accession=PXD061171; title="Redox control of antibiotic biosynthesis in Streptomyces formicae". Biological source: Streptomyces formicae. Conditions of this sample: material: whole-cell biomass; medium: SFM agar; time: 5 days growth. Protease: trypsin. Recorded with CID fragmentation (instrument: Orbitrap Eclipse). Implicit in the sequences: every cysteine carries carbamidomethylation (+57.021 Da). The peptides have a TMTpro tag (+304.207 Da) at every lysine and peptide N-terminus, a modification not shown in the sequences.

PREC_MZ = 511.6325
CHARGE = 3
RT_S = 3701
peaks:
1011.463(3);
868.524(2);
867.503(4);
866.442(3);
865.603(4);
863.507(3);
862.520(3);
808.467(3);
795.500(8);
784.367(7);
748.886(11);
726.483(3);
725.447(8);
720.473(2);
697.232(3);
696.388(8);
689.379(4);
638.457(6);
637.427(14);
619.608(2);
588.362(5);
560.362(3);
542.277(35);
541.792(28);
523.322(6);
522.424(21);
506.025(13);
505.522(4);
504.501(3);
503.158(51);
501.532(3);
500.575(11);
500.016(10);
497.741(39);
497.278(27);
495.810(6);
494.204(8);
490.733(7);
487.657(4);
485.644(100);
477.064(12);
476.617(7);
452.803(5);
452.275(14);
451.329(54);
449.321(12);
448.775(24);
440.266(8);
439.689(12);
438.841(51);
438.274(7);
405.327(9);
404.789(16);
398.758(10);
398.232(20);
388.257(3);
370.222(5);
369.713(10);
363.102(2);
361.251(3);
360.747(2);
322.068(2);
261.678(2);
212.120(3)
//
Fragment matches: y2++ 261.678, y4++ 369.713, y1 451.329, b3 696.388
Best candidate: VYEVTDAK
Confidence: 0.90
Modified residues: only the fixed ones
Error: +0.9 ppm
Bonds covered: 4 of 7